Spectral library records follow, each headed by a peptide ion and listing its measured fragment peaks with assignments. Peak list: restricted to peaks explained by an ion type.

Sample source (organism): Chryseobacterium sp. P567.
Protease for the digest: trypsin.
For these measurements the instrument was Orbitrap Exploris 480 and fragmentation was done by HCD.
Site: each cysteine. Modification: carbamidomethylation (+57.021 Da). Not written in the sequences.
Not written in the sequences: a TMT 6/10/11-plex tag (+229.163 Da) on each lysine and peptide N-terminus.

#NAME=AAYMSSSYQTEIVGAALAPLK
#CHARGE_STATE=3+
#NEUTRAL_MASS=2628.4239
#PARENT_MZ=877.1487
MZ,intensity,label
586.412,100,y3
657.448,40,y4
376.275,26,y1
927.442,23,b7
136.075,22,imm(Y)
1090.505,19,b8
770.532,17,y5
1218.564,14,b9
969.627,14,y8
909.431,12,b7-H2O
666.347,12,b4
840.409,11,b6
1448.655,11,b11
230.170,11,cleaved tag
841.568,10,y6
753.379,9,b5
231.097,8,internal TE
212.103,8,internal QT-H2O
1072.495,7,b8-H2O
535.307,7,b3
292.129,7,internal YQ
489.359,5,y2
822.402,5,b6-H2O
1068.694,5,y9
912.606,5,y7
230.113,3,internal QT
372.245,3,b2
1319.616,3,b10
200.102,3,internal GAA
1431.636,2,b11-NH3
270.182,2,internal IVG
213.087,2,internal TE-H2O
344.181,2,internal TEI
228.134,2,internal VGA
1430.642,2,b11-H2O
1561.736,2,b12
299.172,2,internal VGAA
1302.595,2,b10-NH3
Confidence in the match: 0.99

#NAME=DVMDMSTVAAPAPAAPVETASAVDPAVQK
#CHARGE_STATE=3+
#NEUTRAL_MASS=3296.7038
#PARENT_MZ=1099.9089
MZ,intensity,label
771.493,100,y5
1250.596,66,b10
1179.558,46,b9
886.517,35,y6
240.134,29,internal AAP
985.587,27,y7
1009.451,24,b7
169.097,24,internal AP
504.334,24,y2
1108.520,23,b8
690.332,22,b4
1143.660,21,y9
991.442,20,b7-H2O
376.276,18,y1
408.225,18,internal PAPAA
337.187,16,internal APAP
1418.686,15,b12
1640.908,15,y14
230.170,14,cleaved tag
1090.514,14,b8-H2O
821.370,12,b5
169.133,11,internal PV-CO
326.171,11,internal PVE
603.401,10,y3
908.404,10,b6
1056.632,10,y8
197.129,9,internal PV
427.221,9,internal PVET
141.102,9,internal AP-CO
1315.741,8,y11
1214.694,7,y10
498.257,6,internal PVETA
890.392,4,b6-H2O
575.308,4,b3
436.254,4,internal PAAPV
397.209,4,internal APVE
1444.778,3,y12
1586.781,3,b14
444.265,3,b2
Confidence in the match: 0.99

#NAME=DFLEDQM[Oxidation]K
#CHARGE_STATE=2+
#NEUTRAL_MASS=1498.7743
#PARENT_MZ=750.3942
MZ,intensity,label
718.394,100,prec-CH4SO^2
849.417,15,b5
230.170,14,cleaved tag
345.197,9,b1
587.371,8,y3-CH4SO
376.276,6,y1
492.265,6,b2
734.391,5,b4
605.349,5,b3
1091.591,5,y7-CH4SO
977.475,4,b6
702.398,4,y4-CH4SO
831.440,4,y5-CH4SO
464.270,3,a2
459.312,3,y2-CH4SO
949.481,3,a6
944.523,2,y6-CH4SO
651.370,2,y3
741.387,2,prec-H2O^2
1060.512,2,b7-CH4SO
577.354,2,a3
821.425,1,a5
706.396,1,a4
Confidence in the match: 0.99

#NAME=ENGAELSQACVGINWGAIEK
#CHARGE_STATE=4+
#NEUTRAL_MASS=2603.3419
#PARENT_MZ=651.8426
MZ,intensity,label
730.356,100,b5
505.318,88,y2
376.276,50,y1
618.402,42,y3
746.460,39,y5
159.092,35,imm(W)
843.440,32,b6
601.314,30,b4
689.439,19,y4
530.277,17,b3
230.170,16,cleaved tag
930.469,15,b7
216.098,11,internal SQ
317.128,10,internal CVG
932.542,10,y6
1129.567,10,b9
1046.580,9,y7
912.464,8,b7-H2O
702.362,8,a5
133.043,7,imm(C(cam))
232.112,7,internal CV-CO
1058.531,7,b8
301.130,7,internal NW
487.308,7,y2-H2O
573.319,5,a4
273.135,5,internal NW-CO
473.256,5,b2
309.705,5,y3^2
1216.688,4,y9
260.106,4,internal CV
232.075,4,internal AC
285.155,4,internal GIN
1289.600,4,b10
600.390,4,y3-H2O
287.134,4,internal SQA
244.108,4,internal WG
Confidence in the match: 0.99

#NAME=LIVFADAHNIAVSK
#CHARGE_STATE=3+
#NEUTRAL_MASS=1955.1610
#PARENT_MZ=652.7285
MZ,intensity,label
110.071,100,imm(H)
633.413,63,y4
888.537,59,b6
959.575,59,b7
605.842,50,b9^2
463.307,39,y2
562.376,34,y3
548.821,26,b8^2
746.496,25,y5
860.539,25,y6
555.406,23,b3
230.170,19,cleaved tag
376.276,18,y1
702.474,16,b4
534.823,16,y8^2
456.338,13,b2
343.254,10,b1
252.109,9,internal HN
209.103,9,internal AH
773.511,8,b5
662.384,8,b10^2
323.146,7,internal AHN
120.081,6,imm(F)
334.139,5,internal FAD
200.139,4,internal NI-CO
499.303,4,y7^2
697.902,4,b11^2
931.580,4,a7
181.108,4,internal AH-CO
315.259,3,a1
525.819,3,y8-H2O^2
596.837,3,b9-H2O^2
843.516,3,y6-NH3
228.134,3,internal NI
583.332,3,y9-H2O^2
436.230,3,internal AHNI
689.388,3,b11-NH3^2
299.171,2,internal NIA
647.054,2,prec-NH3^3
365.193,2,internal HNI
539.815,2,b8-H2O^2
Confidence in the match: 0.99